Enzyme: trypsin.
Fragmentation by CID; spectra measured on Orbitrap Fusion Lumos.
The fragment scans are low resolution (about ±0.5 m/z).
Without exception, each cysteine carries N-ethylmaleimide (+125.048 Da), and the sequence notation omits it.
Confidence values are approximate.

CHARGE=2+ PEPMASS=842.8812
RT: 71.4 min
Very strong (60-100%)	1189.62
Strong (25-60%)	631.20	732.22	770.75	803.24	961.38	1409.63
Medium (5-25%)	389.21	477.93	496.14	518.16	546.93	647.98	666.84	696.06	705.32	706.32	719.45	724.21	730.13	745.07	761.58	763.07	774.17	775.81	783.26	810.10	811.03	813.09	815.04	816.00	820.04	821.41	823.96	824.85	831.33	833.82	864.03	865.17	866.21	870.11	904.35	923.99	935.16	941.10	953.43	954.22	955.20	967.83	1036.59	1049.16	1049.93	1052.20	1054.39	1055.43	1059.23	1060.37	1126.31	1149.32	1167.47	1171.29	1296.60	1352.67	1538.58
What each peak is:
mz,ion
389.21,y3
518.16,y4
631.20,y5
732.22,y6
803.24,y7
904.35,y8
961.38,y9
1189.62,y10
1352.67,y11
1409.63,y12
705.32,y12^2+
770.75,y13^2+
496.14,b5
724.21,b6
953.43,b9
1054.39,b10
1167.47,b11
1296.60,b12
1538.58,b14
763.07,b7-H2O
935.16,b9-H2O
1149.32,b11-H2O
696.06,a6
833.82,parent-H2O^2+
1055.43,b10 isotope
Call: SGMGYCGTATIEELK
Match confidence: 0.99
Elemental formula: C71H113N17O26S2
Precursor error: -0.3 ppm
Explained intensity: 55%
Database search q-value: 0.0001
Neutral mass: 1683.748 Da
Residues whose order the peaks leave open: S1-G2, E13-L14